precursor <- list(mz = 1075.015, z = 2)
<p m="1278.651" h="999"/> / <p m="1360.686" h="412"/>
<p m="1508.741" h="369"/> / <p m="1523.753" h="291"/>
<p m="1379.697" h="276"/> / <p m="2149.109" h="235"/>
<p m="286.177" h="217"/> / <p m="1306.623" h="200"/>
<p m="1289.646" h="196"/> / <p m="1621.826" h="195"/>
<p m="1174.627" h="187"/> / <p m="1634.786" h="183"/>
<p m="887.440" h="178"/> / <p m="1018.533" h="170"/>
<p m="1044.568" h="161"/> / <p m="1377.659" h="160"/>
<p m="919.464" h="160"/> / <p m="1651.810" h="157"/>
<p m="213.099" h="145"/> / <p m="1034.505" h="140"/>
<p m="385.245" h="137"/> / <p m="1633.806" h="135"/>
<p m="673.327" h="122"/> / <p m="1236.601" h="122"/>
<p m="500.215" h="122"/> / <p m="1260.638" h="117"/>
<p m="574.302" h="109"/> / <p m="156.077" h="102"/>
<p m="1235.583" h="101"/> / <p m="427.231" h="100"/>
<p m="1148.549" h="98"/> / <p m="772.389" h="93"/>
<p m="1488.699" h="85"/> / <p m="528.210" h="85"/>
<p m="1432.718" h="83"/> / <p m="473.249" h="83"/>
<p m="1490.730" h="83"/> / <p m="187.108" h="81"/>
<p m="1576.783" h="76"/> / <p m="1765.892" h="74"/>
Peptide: SGYGYIETPGFENVELFAR (tentative, 60%)
Precursor neutral mass: 2148.015 Da
Ions assigned: {"a5+": 500.22, "b5+": 528.21, "y11-H2O+": 1260.64, "y11+": 1278.65, "y12+": 1379.70, "y13-H2O+": 1490.73, "y13+": 1508.74, "y14+": 1621.83}

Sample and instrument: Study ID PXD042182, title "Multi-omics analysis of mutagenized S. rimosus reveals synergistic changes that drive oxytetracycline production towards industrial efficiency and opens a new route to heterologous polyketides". Sampled organism(s): Streptomyces rimosus subsp. rimosus. For digestion, trypsin was used. Analysis was carried out on Q Exactive HF. Fragments with a clear isotope pattern were recalculated as singly charged ions.